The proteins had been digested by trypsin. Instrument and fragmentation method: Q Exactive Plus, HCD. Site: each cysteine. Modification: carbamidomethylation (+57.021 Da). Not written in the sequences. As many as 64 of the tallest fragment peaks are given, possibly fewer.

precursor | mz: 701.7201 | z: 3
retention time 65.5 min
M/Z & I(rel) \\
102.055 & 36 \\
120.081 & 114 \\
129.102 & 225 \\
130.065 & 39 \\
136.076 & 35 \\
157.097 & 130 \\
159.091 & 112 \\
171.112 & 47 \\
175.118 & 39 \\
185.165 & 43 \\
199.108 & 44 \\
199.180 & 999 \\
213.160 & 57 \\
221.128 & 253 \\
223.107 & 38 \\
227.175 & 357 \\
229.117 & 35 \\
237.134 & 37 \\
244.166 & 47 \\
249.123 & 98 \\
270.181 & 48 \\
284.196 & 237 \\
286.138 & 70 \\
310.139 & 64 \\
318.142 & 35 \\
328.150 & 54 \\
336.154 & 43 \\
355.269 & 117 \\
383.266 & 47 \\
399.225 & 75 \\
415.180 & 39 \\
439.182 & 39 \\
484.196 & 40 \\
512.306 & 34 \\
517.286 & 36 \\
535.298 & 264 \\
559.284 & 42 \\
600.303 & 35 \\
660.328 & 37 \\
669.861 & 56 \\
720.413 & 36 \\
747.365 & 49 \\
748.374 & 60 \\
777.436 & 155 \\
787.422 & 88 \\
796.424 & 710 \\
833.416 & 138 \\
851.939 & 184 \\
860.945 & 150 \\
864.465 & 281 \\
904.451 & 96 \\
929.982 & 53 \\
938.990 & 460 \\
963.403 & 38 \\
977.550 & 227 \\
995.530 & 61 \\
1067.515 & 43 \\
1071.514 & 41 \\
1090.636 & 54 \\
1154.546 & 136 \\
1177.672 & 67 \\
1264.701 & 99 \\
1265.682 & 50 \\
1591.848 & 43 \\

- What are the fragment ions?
  102.055 = imm. E, 129.102 = y1-H2O, 157.097 = int GV, 171.112 = int IG, 199.108 = int PT, 199.180 = a2, 227.175 = b2, 229.117 = int VE, 270.181 = int IGV, 284.196 = b3, 286.138 = int GVE, 310.139 = int EPT-H2O, 328.150 = int EPT, 355.269 = a4, 383.266 = b4, 399.225 = int IGVE, 415.180 = int PTES, 512.306 = b5, 535.298 = y5, 720.413 = y7, 777.436 = y8, 787.422 = y16-H2O^2, 796.424 = y16^2, 851.939 = y17-H2O^2, 860.945 = y17^2, 864.465 = y9, 929.982 = y19-H2O^2, 938.990 = y19^2, 977.550 = y10, 995.530 = y20^2, 1090.636 = y11, 1177.672 = y12, 1264.701 = y13, 1591.848 = y16

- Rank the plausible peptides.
  1) IIGVEPTESSILSGGKPGPHK [almost certain, 99%]

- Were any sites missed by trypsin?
  No site was missed.

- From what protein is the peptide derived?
  Cysteine synthase (AXG93_4510s1100, A0A176WGR1), residues 384 to 404.

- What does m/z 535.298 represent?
  m/z 535.298: y5, the last 5 residues (PGPHK), charge 1+.

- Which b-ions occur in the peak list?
  b2, b3, b4 and b5.